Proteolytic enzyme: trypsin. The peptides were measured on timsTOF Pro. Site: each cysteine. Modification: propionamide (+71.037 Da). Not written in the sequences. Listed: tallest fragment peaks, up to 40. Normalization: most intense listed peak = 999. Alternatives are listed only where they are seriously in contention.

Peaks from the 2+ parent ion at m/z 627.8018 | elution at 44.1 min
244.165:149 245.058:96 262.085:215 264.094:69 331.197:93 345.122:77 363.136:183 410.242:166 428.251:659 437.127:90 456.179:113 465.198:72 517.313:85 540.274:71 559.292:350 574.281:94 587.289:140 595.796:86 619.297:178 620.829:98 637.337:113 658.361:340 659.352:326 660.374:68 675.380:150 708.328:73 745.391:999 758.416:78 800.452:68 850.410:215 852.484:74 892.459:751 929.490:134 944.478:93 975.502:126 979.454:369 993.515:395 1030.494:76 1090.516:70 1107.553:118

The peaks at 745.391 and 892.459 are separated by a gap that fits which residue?
The separation is 147.068, consistent with phenylalanine (F) at residue mass 147.068.

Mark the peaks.
y(2) 244.165 | y(3) 331.197 | y(4) 428.251 | y(5) 559.292 | y(6) 658.361 | y(7) 745.391 | y(8) 892.459 | y(9) 993.515 | y(10) 1107.553 | b(2) 262.085 | b(3) 363.136 | y(4)-H2O 410.242 | y(9)-H2O 975.502 | y(10)-NH3 1090.516 | b(2)-NH3 245.058 | b(3)-H2O 345.122 | prec-CH4SO++ 595.796

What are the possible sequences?
M(+15.99)NTFSVMPSPK [99%]

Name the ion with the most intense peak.
The ion observed at m/z 745.391 is y(7). It represents the last 7 residues (SVMPSPK), charge 1+.

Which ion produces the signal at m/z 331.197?
m/z 331.197 corresponds to y(3), i.e. the last 3 residues (SPK), charge 1+.